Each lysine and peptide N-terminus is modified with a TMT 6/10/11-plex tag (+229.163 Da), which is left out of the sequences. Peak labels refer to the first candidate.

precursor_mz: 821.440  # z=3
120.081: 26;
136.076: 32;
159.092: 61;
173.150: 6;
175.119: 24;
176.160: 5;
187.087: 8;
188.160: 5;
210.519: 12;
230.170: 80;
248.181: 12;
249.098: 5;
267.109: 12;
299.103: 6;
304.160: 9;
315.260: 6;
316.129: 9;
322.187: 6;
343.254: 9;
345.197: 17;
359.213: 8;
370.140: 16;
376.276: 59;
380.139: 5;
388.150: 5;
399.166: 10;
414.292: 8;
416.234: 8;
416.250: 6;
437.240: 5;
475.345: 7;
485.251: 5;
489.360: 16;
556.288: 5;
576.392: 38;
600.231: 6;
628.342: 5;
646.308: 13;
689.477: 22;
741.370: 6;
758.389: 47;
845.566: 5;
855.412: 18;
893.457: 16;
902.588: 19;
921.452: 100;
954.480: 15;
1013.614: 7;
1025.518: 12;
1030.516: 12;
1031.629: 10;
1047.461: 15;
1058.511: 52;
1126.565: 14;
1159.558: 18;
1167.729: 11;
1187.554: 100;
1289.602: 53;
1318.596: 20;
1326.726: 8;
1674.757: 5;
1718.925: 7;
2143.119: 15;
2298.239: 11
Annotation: 376.276 [y1+] | 489.360 [y2+] | 576.392 [y3+] | 689.477 [y4+] | 845.566 [y6+] | 902.588 [y7+] | 1031.629 [y8+] | 359.213 [b1+] | 416.234 [b2+] | 758.389 [b5+] | 921.452 [b6+] | 1058.511 [b7+] | 1187.554 [b8+] | 1318.596 [b9+] | 1674.757 [b13+] | 1013.614 [y8-H2O+] | 893.457 [a6+] | 1030.516 [a7+] | 1159.558 [a8+] | 249.098 [internal-HE-H2O] | 267.109 [internal-HE] | 136.076 [immonium Y] | 230.170 [intact tag]
Candidate peptides:
  EGNDLYHEMIEGGVISLK, 99%
Theoretical neutral mass: 2461.2929 Da | Bonds covered: 15 of 17

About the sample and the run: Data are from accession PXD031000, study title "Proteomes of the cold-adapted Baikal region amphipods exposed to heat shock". Experimental condition: organism: Eulimnogammarus verrucosus; material: whole body; mixed conditions: heat shock (24.6 °C, 24 h), control 6 °C before and after exposition, pooled reference. The sample was digested using trypsin. Data were collected on Q Exactive. Peaks come from MaxQuant's processed lists, in which most multiply charged fragments are given as 1+.